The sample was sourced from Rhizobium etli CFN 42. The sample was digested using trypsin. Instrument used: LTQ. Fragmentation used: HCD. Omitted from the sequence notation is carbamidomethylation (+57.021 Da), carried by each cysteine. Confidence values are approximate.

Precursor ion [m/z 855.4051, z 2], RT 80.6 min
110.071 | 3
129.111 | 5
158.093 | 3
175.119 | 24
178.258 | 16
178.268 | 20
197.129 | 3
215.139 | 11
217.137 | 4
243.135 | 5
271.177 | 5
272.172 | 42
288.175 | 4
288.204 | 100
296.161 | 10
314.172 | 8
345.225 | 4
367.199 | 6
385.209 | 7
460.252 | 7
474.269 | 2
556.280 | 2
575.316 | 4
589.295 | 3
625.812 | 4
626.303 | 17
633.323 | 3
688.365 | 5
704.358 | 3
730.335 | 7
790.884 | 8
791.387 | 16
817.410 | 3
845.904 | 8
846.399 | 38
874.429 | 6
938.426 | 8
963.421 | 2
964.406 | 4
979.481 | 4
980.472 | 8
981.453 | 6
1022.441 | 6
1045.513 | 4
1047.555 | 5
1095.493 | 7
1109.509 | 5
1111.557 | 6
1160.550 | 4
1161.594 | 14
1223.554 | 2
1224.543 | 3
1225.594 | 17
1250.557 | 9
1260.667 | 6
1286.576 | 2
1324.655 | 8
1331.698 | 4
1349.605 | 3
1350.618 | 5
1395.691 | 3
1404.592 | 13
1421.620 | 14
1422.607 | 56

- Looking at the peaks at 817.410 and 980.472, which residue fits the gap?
  The residue mass of tyrosine (Y) is 163.063, which matches the gap of 163.062.

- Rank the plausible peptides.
  ETIDRDYQ(deam)VEGDLR
Probability correct: 0.98

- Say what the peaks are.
  y1	175.119
y2	288.204
y4	460.252
y5	589.295
y6	688.365
y7	817.410
y8	980.472
y9	1095.493
y10^2	626.303
y13^2	790.884
b6	730.335
b8	1022.441
b10	1250.557
b12	1422.607
y1-17	158.093
y2-17	271.177
y11-17	1349.605
b12-18	1404.592
p-18^2	846.399
int TI-18	197.129
int TI	215.139
y11-17 isotope	1350.618